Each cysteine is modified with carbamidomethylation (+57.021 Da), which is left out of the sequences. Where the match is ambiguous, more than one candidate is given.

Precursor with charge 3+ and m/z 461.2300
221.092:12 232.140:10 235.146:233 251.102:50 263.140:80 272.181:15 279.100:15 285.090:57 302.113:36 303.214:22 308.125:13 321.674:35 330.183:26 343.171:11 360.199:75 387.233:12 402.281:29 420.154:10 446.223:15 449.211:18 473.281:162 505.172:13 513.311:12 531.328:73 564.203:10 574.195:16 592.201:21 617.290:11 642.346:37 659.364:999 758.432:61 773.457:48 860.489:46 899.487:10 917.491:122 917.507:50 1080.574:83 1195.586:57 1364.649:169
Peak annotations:
* 302.113 = b(2)
* 303.214 = y(2)
* 387.233 = y(6)++
* 402.281 = y(3)
* 513.311 = y(4)-H2O
* 531.328 = y(4)
* 773.457 = y(6)
* 860.489 = y(7)
* 899.487 = y(8)-H2O
* 917.507 = y(8)
* 1080.574 = y(9)
* 1195.586 = y(10)
Hits:
- WDYGSLEEVKR: 99%
Chemical formula: C62H92N16O20
Calculated mass: 1380.6674 Da
Precursor mass error: +0.6 ppm
Measured neutral mass: 1380.668 Da
Order not fixed by the main ion series: L6-E7, K10-R11

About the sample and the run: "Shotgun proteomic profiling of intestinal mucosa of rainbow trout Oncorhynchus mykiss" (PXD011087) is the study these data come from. The sample was obtained from Oncorhynchus mykiss. The sample: material: posterior intestinal mucosa; treatment: Yersinia ruckeri biotype 2 (A7959-11) bath exposure; time: 3 days post exposure; extract: FASP tryptic digest. Proteins were subjected to digestion with trypsin. Mass spectrometer: TripleTOF 5600.